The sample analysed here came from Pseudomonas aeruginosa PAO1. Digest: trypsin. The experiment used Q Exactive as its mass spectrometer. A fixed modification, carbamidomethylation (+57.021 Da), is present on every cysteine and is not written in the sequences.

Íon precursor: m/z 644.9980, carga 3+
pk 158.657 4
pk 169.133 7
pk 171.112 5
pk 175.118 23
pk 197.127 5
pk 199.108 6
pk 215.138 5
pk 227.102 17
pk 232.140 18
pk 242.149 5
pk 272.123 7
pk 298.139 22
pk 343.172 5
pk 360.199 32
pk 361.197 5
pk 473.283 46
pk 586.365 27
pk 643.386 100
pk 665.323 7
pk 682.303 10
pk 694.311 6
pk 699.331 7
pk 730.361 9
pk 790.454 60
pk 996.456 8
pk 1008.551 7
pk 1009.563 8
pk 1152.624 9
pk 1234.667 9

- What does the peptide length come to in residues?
  18 residues in total.

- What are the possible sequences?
  VDGLENAPEAFFGLLQGR
Estimated probability: 0.99
Close rivals: n/a

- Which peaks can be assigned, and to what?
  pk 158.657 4 [unknown]
pk 169.133 7 [unknown]
pk 171.112 5 [int(GL)]
pk 175.118 23 [y1]
pk 197.127 5 [unknown]
pk 199.108 6 [int(PE-CO)]
pk 215.138 5 [unknown]
pk 227.102 17 [int(PE)]
pk 232.140 18 [y2]
pk 242.149 5 [int(LQ)]
pk 272.123 7 [b3]
pk 298.139 22 [int(APE)]
pk 343.172 5 [y3-NH3]
pk 360.199 32 [y3]
pk 361.197 5 [unknown]
pk 473.283 46 [y4]
pk 586.365 27 [y5]
pk 643.386 100 [y6]
pk 665.323 7 [unknown]
pk 682.303 10 [b7-NH3]
pk 694.311 6 [unknown]
pk 699.331 7 [b7]
pk 730.361 9 [unknown]
pk 790.454 60 [y7]
pk 996.456 8 [b10]
pk 1008.551 7 [y9]
pk 1009.563 8 [y9 iso1]
pk 1152.624 9 [unknown]
pk 1234.667 9 [y11]